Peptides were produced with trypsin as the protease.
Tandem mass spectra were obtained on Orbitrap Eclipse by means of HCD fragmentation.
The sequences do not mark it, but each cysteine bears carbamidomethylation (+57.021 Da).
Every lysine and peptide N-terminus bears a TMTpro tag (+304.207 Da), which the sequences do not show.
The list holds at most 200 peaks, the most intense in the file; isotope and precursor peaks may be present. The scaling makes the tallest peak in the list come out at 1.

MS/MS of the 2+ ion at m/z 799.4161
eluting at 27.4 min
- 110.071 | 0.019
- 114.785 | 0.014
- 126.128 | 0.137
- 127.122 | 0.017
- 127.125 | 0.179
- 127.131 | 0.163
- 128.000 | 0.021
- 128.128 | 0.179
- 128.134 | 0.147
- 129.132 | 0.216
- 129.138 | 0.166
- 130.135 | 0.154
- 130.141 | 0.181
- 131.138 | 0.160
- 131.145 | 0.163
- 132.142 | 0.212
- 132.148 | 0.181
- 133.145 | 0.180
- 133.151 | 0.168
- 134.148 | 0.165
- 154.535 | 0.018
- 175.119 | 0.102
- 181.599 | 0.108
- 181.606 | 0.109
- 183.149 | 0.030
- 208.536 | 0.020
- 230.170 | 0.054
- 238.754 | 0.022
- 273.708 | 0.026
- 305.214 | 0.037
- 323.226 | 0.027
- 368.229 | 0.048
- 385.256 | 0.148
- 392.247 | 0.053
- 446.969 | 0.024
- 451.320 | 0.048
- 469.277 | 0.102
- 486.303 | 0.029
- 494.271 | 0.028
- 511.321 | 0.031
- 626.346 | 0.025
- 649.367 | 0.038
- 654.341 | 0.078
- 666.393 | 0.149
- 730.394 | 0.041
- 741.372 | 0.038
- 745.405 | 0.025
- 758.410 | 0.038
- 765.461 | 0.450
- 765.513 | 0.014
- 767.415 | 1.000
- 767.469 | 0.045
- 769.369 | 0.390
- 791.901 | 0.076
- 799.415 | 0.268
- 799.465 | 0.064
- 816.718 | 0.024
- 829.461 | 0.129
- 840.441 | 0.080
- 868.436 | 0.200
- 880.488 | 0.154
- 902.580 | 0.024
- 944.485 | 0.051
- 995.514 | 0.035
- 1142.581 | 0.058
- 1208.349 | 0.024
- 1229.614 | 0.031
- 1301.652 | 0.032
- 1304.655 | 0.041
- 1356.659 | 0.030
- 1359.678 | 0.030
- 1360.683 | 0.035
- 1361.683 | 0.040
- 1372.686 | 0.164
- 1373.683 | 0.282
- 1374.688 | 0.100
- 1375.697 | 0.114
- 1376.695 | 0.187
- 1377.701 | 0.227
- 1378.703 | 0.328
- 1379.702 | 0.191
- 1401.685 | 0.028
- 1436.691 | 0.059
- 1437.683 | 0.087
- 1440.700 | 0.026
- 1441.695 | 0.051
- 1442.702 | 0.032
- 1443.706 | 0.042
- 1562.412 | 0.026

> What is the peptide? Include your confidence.
1. SFDDVPM[Oxidation]TPLR - 0.95
2. SFDDVP[Oxidation]MTPLR - 0.05

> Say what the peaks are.
- y1, 175.119
- y3, 385.256
- y4, 486.303
- y6, 730.394
- y7, 829.461
- y8, 944.485
- b1, 392.247
- b3, 654.341
- b4, 769.369
- b5, 868.436
- y3-NH3, 368.229
- y4-NH3, 469.277
- y6-CH4SO, 666.393
- y7-CH4SO, 765.461
- y8-CH4SO, 880.488
- y9-CH4SO, 995.514
- y10-CH4SO, 1142.581
- a2, 511.321
- a3, 626.346
- a4, 741.372
- a5, 840.441
- precursor-CH4SO++, 767.415
- precursor++, 799.415
- whole tag, 305.214
- reporter, 126.128
- reporter, 127.122
- reporter, 127.125
- reporter, 127.131
- reporter, 128.128
- reporter, 128.134
- reporter, 129.132
- reporter, 129.138
- reporter, 130.135
- reporter, 130.141
- reporter, 131.138
- reporter, 131.145
- reporter, 132.142
- reporter, 132.148
- reporter, 133.145
- reporter, 133.151
- reporter, 134.148

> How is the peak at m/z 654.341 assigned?
m/z 654.341 is assigned as b3, that is, the first 3 residues (SFD), charge 1+.